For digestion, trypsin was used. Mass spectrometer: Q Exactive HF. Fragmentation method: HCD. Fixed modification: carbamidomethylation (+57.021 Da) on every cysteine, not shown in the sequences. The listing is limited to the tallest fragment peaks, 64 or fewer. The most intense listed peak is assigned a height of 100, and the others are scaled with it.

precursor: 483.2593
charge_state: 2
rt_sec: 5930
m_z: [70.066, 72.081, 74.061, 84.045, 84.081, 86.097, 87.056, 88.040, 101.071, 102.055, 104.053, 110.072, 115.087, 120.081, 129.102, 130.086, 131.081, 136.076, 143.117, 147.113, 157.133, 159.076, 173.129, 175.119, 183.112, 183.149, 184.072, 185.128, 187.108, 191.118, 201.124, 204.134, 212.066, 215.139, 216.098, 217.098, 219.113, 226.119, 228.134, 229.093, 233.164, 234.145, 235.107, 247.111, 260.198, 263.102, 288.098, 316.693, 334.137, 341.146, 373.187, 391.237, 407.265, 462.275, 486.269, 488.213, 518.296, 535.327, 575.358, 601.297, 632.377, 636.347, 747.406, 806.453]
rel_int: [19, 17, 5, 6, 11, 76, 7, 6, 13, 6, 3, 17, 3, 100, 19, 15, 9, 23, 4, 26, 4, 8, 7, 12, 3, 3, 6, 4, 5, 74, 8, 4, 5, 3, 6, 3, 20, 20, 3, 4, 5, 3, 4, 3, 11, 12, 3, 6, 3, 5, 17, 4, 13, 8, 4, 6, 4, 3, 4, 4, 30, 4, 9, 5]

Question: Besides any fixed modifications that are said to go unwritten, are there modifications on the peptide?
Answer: The answer is no.

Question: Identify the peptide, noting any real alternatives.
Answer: AFDPQFLK
Reliability: high, 99%

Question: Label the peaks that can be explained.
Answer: 147.113 y1 | 260.198 y2 | 407.265 y3 | 535.327 y4 | 632.377 y5 | 316.693 y5^2 | 747.406 y6 | 219.113 b2 | 334.137 b3 | 129.102 y1-H2O | 130.086 y1-NH3 | 518.296 y4-NH3 | 191.118 a2 | 226.119 internal-PQ | 235.107 internal-FD-CO | 263.102 internal-FD | 341.146 internal-DPQ | 373.187 internal-PQF | 486.269 internal-PQFL | 488.213 internal-FDPQ | 70.066 immonium P | 84.045 immonium Q-NH3 | 84.081 immonium K-NH3 | 86.097 immonium L/I | 88.040 immonium D | 101.071 immonium Q | 120.081 immonium F